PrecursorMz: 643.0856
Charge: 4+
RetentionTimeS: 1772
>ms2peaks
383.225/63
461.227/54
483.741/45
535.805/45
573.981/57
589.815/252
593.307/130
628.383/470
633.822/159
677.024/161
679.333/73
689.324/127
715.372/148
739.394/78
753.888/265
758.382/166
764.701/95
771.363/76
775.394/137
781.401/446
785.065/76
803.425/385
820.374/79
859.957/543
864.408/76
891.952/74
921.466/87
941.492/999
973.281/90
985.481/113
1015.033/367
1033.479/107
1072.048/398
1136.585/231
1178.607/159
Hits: {"INAGANFYIVGRDPAGMGHPVEKR": "90%"}
Precursor mass error: +4.4 ppm
Explained intensity: 66%
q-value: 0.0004
Peak labels: 628.383: y5, 383.225: y6++, 1178.607: y11, 589.815: y11++, 753.888: y14++, 803.425: y15++, 859.957: y16++, 941.492: y17++, 1015.033: y18++, 677.024: y18+++, 1072.048: y19++, 781.401: y22+++

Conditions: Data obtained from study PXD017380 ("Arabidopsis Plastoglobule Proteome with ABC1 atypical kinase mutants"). Biological source: Arabidopsis thaliana. Sample details: strain: Col-0; time: 2.5 weeks growth; medium: soil, 16 hour photoperiod. Proteolytic enzyme: trypsin. Mass spectrometer used: Q Exactive.